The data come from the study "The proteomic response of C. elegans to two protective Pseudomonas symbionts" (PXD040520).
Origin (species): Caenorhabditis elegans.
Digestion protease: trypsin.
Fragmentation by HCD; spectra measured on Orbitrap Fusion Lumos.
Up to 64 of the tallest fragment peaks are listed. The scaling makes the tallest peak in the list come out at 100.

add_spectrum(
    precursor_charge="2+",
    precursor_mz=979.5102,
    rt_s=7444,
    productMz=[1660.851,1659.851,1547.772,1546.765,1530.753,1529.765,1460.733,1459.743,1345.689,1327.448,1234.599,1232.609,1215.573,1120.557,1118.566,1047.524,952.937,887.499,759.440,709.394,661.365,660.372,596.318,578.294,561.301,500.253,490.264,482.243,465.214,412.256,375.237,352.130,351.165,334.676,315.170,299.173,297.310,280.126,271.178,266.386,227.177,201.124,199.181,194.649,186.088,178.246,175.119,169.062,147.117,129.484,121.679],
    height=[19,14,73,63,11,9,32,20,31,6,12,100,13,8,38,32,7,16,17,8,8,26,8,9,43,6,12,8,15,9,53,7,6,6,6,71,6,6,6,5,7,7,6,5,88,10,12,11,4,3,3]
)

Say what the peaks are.
175.119: y1 +R
375.237: y3 +SI
490.264: y4 +D
561.301: y5 +A
660.372: y6 +V
759.440: y7 +V
887.499: y8 +Q
1047.524: y9 +C[Carbamidomethyl]
1118.566: y10 +A
1232.609: y11 +N
1345.689: y12 +I
1459.743: y13 +N
1546.765: y14 +S
1659.851: y15 +I
186.088: b2 +GQ
299.173: b3 +I
412.256: b4 +I
1215.573: y11-NH3
1529.765: y14-NH3
169.062: b2-NH3
709.394: b7-NH3
271.178: a3
199.181: internal II-CO
201.124: internal IS
227.177: internal II
315.170: internal ISN
1547.772: y14 isotope
1660.851: y15 isotope

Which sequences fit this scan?
GQIISNINAC[Carbamidomethyl]QVVADSIR (confident)

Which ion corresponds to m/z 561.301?
What appears at m/z 561.301 is y5, namely the last 5 residues (ADSIR), charge 1+.